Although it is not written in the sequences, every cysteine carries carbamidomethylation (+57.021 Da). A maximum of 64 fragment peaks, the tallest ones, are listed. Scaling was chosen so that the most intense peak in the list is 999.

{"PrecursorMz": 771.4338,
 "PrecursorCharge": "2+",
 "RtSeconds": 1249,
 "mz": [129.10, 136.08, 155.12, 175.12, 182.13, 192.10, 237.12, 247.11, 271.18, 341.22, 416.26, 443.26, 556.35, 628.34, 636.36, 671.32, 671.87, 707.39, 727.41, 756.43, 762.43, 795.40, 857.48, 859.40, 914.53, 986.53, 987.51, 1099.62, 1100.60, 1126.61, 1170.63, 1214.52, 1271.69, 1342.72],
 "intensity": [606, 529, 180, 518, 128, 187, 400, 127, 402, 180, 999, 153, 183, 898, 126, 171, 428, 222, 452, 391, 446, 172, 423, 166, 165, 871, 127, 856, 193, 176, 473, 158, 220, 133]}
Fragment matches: 175.12 = y1 +R; 416.26 = y4 +GLA; 628.34 = y6 +PD; 756.43 = y7 +K; 857.48 = y8 +T; 986.53 = y9 +E; 1099.62 = y10 +L; 1170.63 = y11 +A; 1271.69 = y12 +T; 636.36 = y12^2+; 1342.72 = y13 +A; 671.87 = y13^2+; 707.39 = y14^2+ +A; 271.18 = b3 +KAA; 443.26 = b5 +TA; 556.35 = b6 +L; 914.53 = b9 +ETK; 1126.61 = b11 +PD; 182.13 = b2-H2O; 762.43 = parent-H2O^2+
First choice: KAATALETKPDGLAR, confident, 99%
Modifications: none | Precursor error: -2.8 ppm | Protein: Uncharacterized protein (MXAN_4180, Q1D4R8) | Protein positions: 232-246 | Species: Myxococcus xanthus | Measured neutral mass: 1540.853 Da | Order not fixed by the main ion series: P10-D11, G12-A14

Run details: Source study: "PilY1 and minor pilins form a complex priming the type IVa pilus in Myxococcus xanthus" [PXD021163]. Organism(s): Myxococcus xanthus DK 1622. Recorded for this sample: strain: DK1622 derivative. The sample was digested using trypsin. Run on Q Exactive.